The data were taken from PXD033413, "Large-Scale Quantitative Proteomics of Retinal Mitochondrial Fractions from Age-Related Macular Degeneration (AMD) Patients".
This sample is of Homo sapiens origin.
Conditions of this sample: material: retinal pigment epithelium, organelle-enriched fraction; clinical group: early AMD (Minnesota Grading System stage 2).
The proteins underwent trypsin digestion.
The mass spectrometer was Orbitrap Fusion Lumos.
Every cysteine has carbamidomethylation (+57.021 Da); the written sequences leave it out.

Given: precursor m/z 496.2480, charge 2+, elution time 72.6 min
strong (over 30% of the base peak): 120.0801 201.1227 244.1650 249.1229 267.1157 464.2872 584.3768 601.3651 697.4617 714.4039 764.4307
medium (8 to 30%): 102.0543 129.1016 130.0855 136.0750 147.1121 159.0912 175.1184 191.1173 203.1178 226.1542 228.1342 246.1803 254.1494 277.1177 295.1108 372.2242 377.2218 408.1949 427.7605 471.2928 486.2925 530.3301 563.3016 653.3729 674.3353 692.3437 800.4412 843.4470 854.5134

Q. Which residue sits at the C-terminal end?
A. Lysine [K].

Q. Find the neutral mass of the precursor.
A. Neutral mass: 990.481 Da; formula: (m/z − 1.00728) × 2.

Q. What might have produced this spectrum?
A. EGIEWMVK, 99%

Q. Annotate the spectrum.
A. 102.0543 [a1] | 129.1016 [y1-H2O] | 130.0855 [y1-NH3] | 147.1121 [y1] | 159.0912 [W immonium] | 246.1803 [y2] | 377.2218 [y3] | 563.3016 [y4] | 674.3353 [y5-H2O] | 692.3437 [y5]
Looks chimeric with: M(+15.99)FLLVGAPK, 2+, precursor 496.28. Ions: 244.1650 [y2] | 295.1108 [b2] | 372.2242 [y4] | 408.1949 [b3] | 471.2928 [y5] | 584.3768 [y6] | 697.4617 [y7]